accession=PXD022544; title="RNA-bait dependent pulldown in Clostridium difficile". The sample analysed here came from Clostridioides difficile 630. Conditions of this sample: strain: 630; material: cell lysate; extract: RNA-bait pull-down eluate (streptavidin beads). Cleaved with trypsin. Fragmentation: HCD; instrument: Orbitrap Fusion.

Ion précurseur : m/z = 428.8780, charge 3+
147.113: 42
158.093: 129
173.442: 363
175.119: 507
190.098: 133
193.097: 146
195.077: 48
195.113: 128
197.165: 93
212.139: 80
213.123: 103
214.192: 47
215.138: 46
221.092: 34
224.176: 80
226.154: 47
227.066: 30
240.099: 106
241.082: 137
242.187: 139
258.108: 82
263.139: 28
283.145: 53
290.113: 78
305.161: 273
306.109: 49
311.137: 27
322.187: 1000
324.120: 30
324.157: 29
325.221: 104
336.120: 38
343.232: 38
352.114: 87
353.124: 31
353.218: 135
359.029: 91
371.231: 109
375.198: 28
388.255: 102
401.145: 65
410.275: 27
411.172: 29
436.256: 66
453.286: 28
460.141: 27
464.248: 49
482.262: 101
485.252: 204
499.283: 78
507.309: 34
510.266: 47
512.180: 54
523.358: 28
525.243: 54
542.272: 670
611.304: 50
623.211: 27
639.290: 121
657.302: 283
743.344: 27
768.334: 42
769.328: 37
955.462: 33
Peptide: KIEQEDGYFR - almost certain
Mods: none; Formula: C57H85N15O19; Error: -1.9 ppm; Intensity explained: 66%; From protein: Lon protease (lon, Q180E4); Position in protein: 103-112; Taxon: Clostridioides difficile; Order not shown by the fragments: K1-I2
Peak assignments:
ion	m/z
y(1)-17	158.093
y(1)	175.119
int(GY-28)	193.097
a(2)	214.192
int(GY)	221.092
b(2)-18	224.176
int(EQ-18)	240.099
b(2)	242.187
int(EQ)	258.108
int(YF-28)	283.145
y(2)-17	305.161
int(YF)	311.137
y(2)	322.187
int(DGY)	336.120
a(3)	343.232
b(3)-18	353.218
b(3)	371.231
b(4)-17	482.262
y(3)	485.252
b(4)	499.283
y(4)-17	525.243
y(4)	542.272
b(5)-17	611.304
y(5)-18	639.290
y(5)	657.302
b(6)	743.344
y(6)-18	768.334
y(6)-17	769.328